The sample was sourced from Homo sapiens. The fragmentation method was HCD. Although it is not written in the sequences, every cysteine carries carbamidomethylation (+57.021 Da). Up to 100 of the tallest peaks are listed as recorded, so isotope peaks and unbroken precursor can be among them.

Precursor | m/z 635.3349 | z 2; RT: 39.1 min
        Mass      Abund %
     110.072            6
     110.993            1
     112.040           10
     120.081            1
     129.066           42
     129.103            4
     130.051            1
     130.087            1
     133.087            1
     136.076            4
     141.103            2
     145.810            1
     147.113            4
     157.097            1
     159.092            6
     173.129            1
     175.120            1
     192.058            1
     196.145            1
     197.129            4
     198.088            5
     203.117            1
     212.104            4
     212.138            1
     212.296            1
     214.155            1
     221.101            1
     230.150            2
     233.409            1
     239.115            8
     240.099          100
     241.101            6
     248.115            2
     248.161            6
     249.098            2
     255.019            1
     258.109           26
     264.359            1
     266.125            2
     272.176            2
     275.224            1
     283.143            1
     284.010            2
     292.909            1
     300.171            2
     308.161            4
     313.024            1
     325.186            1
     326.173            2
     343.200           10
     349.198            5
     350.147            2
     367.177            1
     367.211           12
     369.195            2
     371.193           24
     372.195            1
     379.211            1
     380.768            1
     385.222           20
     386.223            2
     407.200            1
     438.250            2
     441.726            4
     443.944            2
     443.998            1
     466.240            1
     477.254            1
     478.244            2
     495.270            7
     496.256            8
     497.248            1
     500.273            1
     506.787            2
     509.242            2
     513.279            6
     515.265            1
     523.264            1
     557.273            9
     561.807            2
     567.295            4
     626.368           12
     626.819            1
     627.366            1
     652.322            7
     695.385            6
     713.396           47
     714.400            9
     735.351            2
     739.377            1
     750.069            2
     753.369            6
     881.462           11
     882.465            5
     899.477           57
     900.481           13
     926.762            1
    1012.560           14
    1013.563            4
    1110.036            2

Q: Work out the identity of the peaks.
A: b2-H2O+ at 240.10, y7+ at 899.48, y6+ at 713.40, b2+ at 258.11, b3+ at 371.19, y3+ at 385.22, y8+ at 1012.56, y7+ 13C at 900.48, y3-H2O+ at 367.21, y5+ at 626.37, y7-H2O+ at 881.46, a3+ at 343.20, b4+ at 557.27, y6+ 13C at 714.40, y4-NH3+ at 496.26, int. HT at 239.12, y4-H2O+ at 495.27, y4+ at 513.28, b2-H2O+ 13C at 241.10, immonium W at 159.09, y2+ at 248.16, y6-H2O+ at 695.39, immonium H at 110.07, y7-H2O+ 13C at 882.47, y1-H2O+ at 129.10, y7-NH3++ at 441.73, y1+ at 147.11, y8+ 13C at 1013.56, y8++ at 506.79, y9-H2O++ at 561.81, int. IW-CO at 272.18, int. QH at 266.13, y3+ 13C at 386.22, int. IW at 300.17, y2-H2O+ at 230.15, int. SIQH at 466.24, b6-H2O+ at 739.38, int. IQH at 379.21, int. QIWS at 515.27, b1+ at 130.05, y5+ 13C at 627.37, prec-NH3++ at 626.82, b3+ 13C at 372.20, y1-NH3+ at 130.09, int. QHT at 367.18

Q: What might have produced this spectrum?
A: [Acetyl]-SQIWSIQHTK, secure

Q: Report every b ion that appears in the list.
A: b1, b2, b3 and b4.

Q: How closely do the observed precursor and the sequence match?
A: Calculated m/z: 635.3329; error: +3.1 ppm.

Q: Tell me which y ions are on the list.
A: y1, y2, y3, y4, y5, y6, y7 and y8.